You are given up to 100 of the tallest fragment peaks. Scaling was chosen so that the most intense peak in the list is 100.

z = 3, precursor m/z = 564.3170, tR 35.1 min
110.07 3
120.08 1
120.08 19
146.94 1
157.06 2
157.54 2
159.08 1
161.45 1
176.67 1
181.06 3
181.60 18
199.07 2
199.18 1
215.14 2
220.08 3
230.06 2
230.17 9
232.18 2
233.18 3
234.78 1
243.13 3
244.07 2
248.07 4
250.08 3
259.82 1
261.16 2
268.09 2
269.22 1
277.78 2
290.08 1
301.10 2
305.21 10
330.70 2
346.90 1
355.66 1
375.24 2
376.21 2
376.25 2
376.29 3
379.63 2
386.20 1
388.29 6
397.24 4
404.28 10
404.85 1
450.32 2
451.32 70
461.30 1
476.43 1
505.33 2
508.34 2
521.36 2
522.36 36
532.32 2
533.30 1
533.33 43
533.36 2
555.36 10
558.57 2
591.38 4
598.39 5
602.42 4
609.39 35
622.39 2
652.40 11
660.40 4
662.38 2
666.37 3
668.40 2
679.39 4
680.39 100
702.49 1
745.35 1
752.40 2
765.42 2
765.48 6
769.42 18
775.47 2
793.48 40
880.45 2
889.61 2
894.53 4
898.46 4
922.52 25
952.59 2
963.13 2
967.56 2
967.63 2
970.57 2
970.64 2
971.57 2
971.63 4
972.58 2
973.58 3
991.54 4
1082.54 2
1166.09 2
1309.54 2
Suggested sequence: (+304.21)-VEFLEC(+57.02)SAK(+304.21)
Chance of being right: 99%
Alternatives: none
Modifications: a TMTpro tag on the N-terminus, carbamidomethylation on C6 and a TMTpro tag on K9 | Molecular formula: C63[13C]14H125N13[15N]4O22S | Precursor mass error: +2.1 ppm | Matched intensity: 73% | Backbone bonds with an ion: 8 of 8 | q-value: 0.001 | Organism: Mus musculus | Observed mass: 1689.929 Da | Order not shown by the fragments: none
Peak assignments: {"b3": 680.39, "y1": 451.32, "b2": 533.33, "b4": 793.48, "y2": 522.36, "y3": 609.39, "b5": 922.52, "imm F": 120.08, "y4": 769.42, "a3": 652.40, "b1": 404.28, "cleaved tag": 305.21, "a4": 765.48, "y3-H2O": 591.38, "y5": 898.46, "a5": 894.53, "int. C(+57.02)S": 248.07, "int. LE": 243.13, "a1": 376.29, "int. C(+57.02)S-CO": 220.08, "a2": 505.33, "int. FL": 261.16, "y4-H2O++": 376.21, "b3-H2O": 662.38, "b4-H2O": 775.47, "int. LE-CO": 215.14, "y4-NH3": 752.40, "int. C(+57.02)S-H2O": 230.06, "y5-H2O": 880.45, "b6": 1082.54, "int. SA": 159.08, "int. EC(+57.02)": 290.08}

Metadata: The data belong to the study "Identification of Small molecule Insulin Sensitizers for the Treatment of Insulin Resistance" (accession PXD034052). Taxonomy: Mus musculus. Sample details: multiplex: pooled TMTpro-16plex channels of mixed experimental conditions. Cleaved with trypsin. The mass spectrometer used was Orbitrap Eclipse, with HCD as the fragmentation method.